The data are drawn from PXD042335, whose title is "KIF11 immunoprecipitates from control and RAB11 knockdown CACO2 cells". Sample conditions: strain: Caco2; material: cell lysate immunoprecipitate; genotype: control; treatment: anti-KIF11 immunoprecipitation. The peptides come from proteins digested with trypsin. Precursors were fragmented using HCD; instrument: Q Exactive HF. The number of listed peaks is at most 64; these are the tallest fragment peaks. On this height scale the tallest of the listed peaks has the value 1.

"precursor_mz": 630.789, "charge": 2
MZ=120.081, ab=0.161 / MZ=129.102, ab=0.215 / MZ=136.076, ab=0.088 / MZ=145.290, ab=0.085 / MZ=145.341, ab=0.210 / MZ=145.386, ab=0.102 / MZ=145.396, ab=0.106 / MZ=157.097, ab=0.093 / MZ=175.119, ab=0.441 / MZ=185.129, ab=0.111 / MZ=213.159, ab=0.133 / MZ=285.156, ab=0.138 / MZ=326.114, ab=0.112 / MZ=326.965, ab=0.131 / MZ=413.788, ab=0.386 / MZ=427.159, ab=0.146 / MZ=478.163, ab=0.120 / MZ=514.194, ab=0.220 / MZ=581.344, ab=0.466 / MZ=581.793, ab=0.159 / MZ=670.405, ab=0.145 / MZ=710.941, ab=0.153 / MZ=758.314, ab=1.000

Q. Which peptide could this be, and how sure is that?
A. GVQFAPFSTC[+47.9847]R (confidence 90%)

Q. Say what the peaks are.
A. 175.119 y1 | 326.114 y2 | 427.159 y3 | 514.194 y4 | 758.314 y6 | 157.097 b2 | 285.156 b3 | 129.102 a2 | 120.081 Imm-F

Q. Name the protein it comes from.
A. Alkyldihydroxyacetonephosphate synthase, peroxisomal (AGPS, O00116), residues 556 to 566.

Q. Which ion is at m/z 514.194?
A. The ion observed at m/z 514.194 is y4. It represents the last 4 residues (STCR), charge 1+.

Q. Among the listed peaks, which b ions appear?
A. b2 and b3.